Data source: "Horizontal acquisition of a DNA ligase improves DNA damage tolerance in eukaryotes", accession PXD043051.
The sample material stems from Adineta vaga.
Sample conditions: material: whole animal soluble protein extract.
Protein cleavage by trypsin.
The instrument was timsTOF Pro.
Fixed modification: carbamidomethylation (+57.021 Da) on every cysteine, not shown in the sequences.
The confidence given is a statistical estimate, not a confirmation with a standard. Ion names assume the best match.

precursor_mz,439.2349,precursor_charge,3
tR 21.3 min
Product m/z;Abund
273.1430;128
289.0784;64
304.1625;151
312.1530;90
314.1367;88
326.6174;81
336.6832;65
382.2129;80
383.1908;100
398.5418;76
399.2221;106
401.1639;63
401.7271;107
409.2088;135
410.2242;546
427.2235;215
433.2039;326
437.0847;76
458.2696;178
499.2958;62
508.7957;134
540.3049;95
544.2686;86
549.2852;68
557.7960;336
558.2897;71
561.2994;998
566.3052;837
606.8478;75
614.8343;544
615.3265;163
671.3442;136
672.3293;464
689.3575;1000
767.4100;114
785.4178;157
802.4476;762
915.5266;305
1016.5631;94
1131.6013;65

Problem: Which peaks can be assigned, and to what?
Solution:
304.1625	y2 +ER
433.2039	y3 +E
561.2994	y4 +K
689.3575	y5 +Q
802.4476	y6 +L
401.7271	y6++
915.5266	y7 +L
458.2696	y7++
1016.5631	y8 +T
508.7957	y8++
1131.6013	y9 +D
566.3052	y9++
614.8343	y10++ +P
410.2242	y10+++
401.1639	b4
544.2686	y4-NH3
671.3442	y5-H2O
672.3293	y5-NH3
785.4178	y6-NH3
557.7960	y9-NH3++
314.1367	PDT internal
540.3049	PDTLL internal

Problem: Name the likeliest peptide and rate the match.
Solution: SPDTLLQKEER
Match confidence: confident
Next best: n/a